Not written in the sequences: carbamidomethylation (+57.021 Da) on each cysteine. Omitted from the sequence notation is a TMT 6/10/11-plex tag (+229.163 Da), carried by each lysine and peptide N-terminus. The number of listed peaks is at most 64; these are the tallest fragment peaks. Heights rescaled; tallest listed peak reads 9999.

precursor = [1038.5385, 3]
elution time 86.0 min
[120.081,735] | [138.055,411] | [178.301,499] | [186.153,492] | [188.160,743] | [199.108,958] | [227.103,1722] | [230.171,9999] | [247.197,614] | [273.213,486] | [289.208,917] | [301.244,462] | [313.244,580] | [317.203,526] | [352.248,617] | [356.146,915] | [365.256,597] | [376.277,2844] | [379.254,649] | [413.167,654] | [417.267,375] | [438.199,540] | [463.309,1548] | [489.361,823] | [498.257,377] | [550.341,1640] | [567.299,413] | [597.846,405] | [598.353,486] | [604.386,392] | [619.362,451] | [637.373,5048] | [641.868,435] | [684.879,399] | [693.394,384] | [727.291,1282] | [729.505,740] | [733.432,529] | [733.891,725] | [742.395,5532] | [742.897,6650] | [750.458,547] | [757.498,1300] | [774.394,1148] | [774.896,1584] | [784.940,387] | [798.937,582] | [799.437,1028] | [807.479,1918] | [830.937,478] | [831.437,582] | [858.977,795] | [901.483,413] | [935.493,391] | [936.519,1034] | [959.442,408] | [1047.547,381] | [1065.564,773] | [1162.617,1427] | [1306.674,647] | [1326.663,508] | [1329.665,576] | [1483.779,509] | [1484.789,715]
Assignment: SMKPP[Oxidation]GGESSDLFGSPEEGISSSK (moderate); SM[Oxidation]KPPGGESSDLFGSPEEGISSSK (very low)
Too few site-determining ions to place the modification firmly.
From protein: Jupiter microtubule associated homolog 2 (Jpt2, Q6PGH2)
Residues: 16-39
Observed mass: 3112.594 Da
Ions assigned (best match):
120.081,immonium F
230.171,cleaved tag
289.208,a1
317.203,b1
356.146,internal PEE
376.277,y1
413.167,internal PEEG
463.309,y2
550.341,y3
619.362,y4-H2O
637.373,y4
733.432,y5-NH3
750.458,y5
774.394,b11^2+
774.896,b11^2+ isotope
807.479,y6
830.937,b12^2+
831.437,b12^2+ isotope
936.519,y7
1047.547,y8-H2O
1065.564,y8
1162.617,y9
1306.674,y11

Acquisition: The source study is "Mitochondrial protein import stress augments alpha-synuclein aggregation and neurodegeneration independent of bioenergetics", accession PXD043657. Species: Mus musculus. Recorded for this sample: material: spinal cord, Triton X-100 insoluble fraction; extract: 0.5% Triton X-100 insoluble fraction. For digestion, trypsin was used. Instrument = Orbitrap Fusion Lumos.